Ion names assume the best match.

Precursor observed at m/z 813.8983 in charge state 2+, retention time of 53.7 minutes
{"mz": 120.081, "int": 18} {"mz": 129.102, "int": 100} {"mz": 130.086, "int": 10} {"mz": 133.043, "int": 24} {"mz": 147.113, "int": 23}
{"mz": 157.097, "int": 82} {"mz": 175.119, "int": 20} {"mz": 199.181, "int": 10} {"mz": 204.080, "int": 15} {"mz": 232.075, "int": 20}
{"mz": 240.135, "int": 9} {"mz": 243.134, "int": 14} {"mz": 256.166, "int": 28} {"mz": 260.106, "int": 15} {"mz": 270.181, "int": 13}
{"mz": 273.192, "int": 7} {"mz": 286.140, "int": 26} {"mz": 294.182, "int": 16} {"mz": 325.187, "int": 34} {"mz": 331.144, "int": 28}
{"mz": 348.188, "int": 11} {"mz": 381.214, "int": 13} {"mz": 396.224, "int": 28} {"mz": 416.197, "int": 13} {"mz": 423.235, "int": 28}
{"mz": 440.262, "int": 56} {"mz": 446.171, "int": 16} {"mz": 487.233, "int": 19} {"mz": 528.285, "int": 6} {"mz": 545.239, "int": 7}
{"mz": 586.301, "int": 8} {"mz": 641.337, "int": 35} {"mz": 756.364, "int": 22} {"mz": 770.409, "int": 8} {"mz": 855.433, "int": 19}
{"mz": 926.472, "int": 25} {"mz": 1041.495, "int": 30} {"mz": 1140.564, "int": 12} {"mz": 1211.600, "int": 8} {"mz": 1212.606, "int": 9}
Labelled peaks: 175.12: y1 +R, 440.26: y4 +PPA, 641.34: y6 +SN, 756.36: y7 +D, 855.43: y8 +V, 926.47: y9 +A, 1041.50: y10 +D, 1140.56: y11 +V, 1211.60: y12 +A, 157.10: b1 +[+43.0058]-L, 256.17: b2 +V, 416.20: b3 +C[+57.0215], 487.23: b4 +A, 586.30: b5 +V, 423.24: y4-NH3, 129.10: a1, 204.08: int C[+57.0215]A-CO, 232.08: int C[+57.0215]A, 260.11: int VC[+57.0215], 286.14: int AVD, 331.14: int VC[+57.0215]A, 446.17: int C[+57.0215]AVD, 133.04: C(cam) immonium, 1212.61: y12 isotope
Proposed peptide: [+43.0058]-LVC[+57.0215]AVDAVDSNPPAR (confidence 0.99)
Modified residues: carbamylation on the N-terminus and carbamidomethylation on C3; Molecular formula: C67H111N21O24S; Calculated mass: 1625.7832 Da; Explained intensity: 74%; Protein match: Sialic acid-binding Ig-like lectin 9 (SIGLEC9, Q9Y336); Protein positions: 270-284; Precursor neutral mass: 1625.782 Da; Residues the ladder does not order: S10-N11, P12-A14

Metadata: The analysed material came from Homo sapiens. Sample details: clinical group: histologically normal; time: adult; material: monocytes; extract: basic reversed-phase peptide fractionation; method: basic reversed-phase fractionation, LTQ Orbitrap Velos; fraction: 14. The proteins were cleaved with trypsin. MS/MS fragmentation: HCD.